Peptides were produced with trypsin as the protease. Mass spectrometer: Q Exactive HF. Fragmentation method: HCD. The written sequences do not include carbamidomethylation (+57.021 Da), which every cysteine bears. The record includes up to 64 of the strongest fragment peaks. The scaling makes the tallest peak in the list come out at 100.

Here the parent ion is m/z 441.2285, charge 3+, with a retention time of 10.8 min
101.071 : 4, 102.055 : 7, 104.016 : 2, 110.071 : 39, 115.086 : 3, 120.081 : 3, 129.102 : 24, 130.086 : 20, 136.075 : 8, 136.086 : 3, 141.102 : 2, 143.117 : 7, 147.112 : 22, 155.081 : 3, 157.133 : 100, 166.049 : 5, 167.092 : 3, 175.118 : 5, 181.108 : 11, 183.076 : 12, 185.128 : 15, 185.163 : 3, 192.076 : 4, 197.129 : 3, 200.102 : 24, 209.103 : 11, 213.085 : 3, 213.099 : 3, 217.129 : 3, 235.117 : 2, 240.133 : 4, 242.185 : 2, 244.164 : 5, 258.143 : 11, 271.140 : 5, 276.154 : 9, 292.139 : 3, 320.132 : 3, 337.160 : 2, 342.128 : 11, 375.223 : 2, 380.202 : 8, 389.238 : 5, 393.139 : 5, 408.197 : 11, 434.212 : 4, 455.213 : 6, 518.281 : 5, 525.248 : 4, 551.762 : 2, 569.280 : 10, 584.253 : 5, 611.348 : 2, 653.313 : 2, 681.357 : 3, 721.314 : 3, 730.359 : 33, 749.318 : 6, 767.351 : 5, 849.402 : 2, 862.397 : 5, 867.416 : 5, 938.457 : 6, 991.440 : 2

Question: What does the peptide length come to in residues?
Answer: It has 12 residues.

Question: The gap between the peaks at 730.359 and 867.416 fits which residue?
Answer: With a residue mass of 137.059, histidine (H) matches the gap of 137.057.

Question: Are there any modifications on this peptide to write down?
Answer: Nope.

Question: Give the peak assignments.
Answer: y1 147.112; y2 276.154; y3 389.238; y4 518.281; y6 730.359; y7 867.416; y7^2 434.212; y8 938.457; y10^2 569.280; b2 185.128; y1-H2O 129.102; y1-NH3 130.086; y2-H2O 258.143; y7-H2O 849.402; y9-NH3^2 525.248; a2 157.133; internal AH-CO 181.108; internal AQ 200.102; internal AH 209.103; internal PD 213.085; internal HP 235.117; internal AQA 271.140; internal QAH 337.160; internal PDE 342.128; internal AQAH 408.197; internal PDEL 455.213; internal PDELE 584.253; imm. Q 101.071; imm. E 102.055; imm. H 110.071

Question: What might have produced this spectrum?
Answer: AIAQAHPDELEK - 0.99

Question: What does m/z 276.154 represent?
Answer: The ion y2 accounts for m/z 276.154: the last 2 residues (EK), charge 1+.

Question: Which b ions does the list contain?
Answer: b2.